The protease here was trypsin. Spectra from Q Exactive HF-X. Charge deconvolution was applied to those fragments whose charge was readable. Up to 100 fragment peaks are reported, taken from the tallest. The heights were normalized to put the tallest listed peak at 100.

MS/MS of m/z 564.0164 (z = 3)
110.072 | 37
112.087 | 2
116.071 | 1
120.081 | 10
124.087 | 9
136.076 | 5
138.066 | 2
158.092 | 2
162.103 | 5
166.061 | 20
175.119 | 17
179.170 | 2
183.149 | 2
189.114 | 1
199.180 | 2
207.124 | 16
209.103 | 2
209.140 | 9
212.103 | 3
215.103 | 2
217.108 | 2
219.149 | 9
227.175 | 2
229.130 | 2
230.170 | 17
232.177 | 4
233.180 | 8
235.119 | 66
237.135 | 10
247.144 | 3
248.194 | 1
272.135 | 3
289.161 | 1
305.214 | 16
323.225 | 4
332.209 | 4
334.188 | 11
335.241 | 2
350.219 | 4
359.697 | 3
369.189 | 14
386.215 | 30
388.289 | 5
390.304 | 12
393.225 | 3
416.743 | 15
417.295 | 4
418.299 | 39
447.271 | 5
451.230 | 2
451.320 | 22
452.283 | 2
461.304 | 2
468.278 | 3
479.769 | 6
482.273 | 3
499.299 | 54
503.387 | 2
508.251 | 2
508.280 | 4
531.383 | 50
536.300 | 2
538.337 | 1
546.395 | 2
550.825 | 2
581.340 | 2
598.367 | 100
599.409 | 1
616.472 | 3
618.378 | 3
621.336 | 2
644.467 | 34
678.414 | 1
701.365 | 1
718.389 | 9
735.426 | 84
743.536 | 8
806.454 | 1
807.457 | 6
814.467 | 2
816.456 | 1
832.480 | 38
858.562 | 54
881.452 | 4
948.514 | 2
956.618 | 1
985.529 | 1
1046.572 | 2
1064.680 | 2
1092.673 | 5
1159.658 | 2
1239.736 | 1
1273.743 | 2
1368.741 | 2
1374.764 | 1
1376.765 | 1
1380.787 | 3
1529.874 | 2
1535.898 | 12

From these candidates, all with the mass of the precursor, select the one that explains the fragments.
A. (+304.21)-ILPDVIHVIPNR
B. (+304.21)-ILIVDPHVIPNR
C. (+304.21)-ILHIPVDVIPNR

B fits best. Counting the matched b and y ions gives 10 for A, 16 for B and 9 for C.

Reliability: confident
Marked peaks: 598.367 (y5) | 735.426 (y6) | 235.119 (int(PH)) | 858.562 (b5) | 499.299 (y4) | 531.383 (b2) | 418.299 (b1) | 832.480 (y7) | 110.072 (immonium H) | 644.467 (b3) | 386.215 (y3) | 175.119 (y1) | 207.124 (int(PH-CO)) | 305.214 (whole tag) | 416.743 (y7 2+) | 369.189 (y3-NH3) | 390.304 (a1) | 334.188 (int(PHV)) | 237.135 (int(HV)) | 209.140 (int(HV-CO)) | 743.536 (b4) | 1092.673 (b7) | 447.271 (int(PHVI)) | 350.219 (int(HVI)) | 482.273 (y4-NH3) | 616.472 (a3) | 272.135 (y2-NH3) | 212.103 (int(PN)) | 158.092 (y1-NH3) | 1046.572 (y9) | 1064.680 (a7) | 112.087 (immonium R-NH3) | 503.387 (a2) | 1159.658 (y10) | 215.103 (int(VD)) | 199.180 (int(LI-CO)) | 227.175 (int(LI)) | 581.340 (y5-NH3) | 289.161 (y2)